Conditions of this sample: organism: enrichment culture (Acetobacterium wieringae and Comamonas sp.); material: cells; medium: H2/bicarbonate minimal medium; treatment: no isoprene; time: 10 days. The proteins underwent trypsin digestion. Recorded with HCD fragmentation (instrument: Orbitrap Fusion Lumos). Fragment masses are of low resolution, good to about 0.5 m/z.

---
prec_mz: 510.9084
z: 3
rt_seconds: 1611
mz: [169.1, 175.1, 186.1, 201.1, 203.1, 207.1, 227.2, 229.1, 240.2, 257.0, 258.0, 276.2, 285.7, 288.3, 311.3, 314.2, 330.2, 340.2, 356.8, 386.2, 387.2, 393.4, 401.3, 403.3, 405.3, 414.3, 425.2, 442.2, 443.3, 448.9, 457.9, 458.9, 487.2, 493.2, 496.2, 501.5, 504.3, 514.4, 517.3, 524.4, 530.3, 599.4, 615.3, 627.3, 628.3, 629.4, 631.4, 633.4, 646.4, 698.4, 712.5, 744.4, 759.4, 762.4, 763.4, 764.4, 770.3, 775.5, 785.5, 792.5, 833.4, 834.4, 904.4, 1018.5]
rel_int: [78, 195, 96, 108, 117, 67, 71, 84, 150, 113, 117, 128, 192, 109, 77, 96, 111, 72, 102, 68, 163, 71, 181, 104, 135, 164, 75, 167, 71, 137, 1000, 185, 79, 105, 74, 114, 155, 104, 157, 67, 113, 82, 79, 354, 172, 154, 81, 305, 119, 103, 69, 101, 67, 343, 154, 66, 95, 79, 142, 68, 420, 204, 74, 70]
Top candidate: MAAPAAGGAVEEAEEK
Estimated confidence: near certain, 99%
Not ruled out: none close
PTMs: none | Formula: C63H103N17O25S | Calculated mass: 1529.7032 Da | Intensity explained: 27% | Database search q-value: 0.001 | Precursor neutral mass: 1529.703 Da | Specificity: one end was not made by the enzyme
Peak annotations: 276.2 y2 +EK, 405.3 y3 +E, 833.4 y7, 904.4 y8 +A, 1018.5 y10 +GG, 203.1 b2 +MA, 442.2 b5 +APA, 627.3 b8 +AGG, 314.2 b8^2, 698.4 b9 +A, 387.2 y3-H2O, 175.1 a2, 414.3 a5, 834.4 y7 M+1